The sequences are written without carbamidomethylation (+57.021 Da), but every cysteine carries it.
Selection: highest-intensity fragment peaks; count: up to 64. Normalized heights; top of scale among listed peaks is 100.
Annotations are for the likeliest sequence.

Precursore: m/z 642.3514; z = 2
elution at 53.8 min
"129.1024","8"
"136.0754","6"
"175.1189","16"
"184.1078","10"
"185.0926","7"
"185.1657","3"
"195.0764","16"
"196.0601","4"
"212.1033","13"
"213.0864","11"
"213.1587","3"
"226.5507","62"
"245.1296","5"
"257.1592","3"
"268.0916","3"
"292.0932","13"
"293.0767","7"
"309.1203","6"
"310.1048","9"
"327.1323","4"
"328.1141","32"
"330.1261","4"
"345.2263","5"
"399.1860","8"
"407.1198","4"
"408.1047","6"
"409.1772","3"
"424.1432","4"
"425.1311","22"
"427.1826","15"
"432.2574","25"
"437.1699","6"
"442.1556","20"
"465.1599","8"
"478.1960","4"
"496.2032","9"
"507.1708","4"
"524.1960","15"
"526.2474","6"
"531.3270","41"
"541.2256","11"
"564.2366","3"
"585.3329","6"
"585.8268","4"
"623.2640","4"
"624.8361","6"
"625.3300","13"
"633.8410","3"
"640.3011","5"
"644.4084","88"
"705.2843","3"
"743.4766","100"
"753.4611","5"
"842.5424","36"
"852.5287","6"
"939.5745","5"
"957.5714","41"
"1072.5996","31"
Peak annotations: y1 = 175.1189, y3 = 345.2263, y4 = 432.2574, y5 = 531.3270, y6 = 644.4084, y7 = 743.4766, y8 = 842.5424, y9 = 957.5714, y10 = 1072.5996, y11^2 = 585.3329, b2 = 212.1033, b3 = 327.1323, b4 = 442.1556, b5 = 541.2256, b6 = 640.3011, y2-NH3 = 257.1592, y9-H2O = 939.5745, b2-NH3 = 195.0764, b3-H2O = 309.1203, b3-NH3 = 310.1048, b4-H2O = 424.1432, b4-NH3 = 425.1311, b5-NH3 = 524.1960, b6-NH3 = 623.2640, a2 = 184.1078, precursor-NH3^2 = 633.8410, int. PD-CO = 185.0926, int. VI-CO = 185.1657, int. PD = 213.0864, int. VI = 213.1587, int. PDD = 328.1141, int. PDDV = 427.1826, int. PDDVV = 526.2474
Best hit: NPDDVVIVSAVR (0.99)
Elemental formula: C55H94N16O19; Calculated mass: 1282.6881 Da; Explained intensity: 75%; Backbone bonds with an ion: 10 of 11; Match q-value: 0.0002; Measured neutral mass: 1282.688 Da; Order not shown by the fragments: A10-V11

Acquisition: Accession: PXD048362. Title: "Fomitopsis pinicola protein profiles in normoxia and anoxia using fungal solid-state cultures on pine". The material is from Fomitopsis pinicola. Enzymatic digestion was performed using trypsin. For these measurements the instrument was Orbitrap Exploris 480.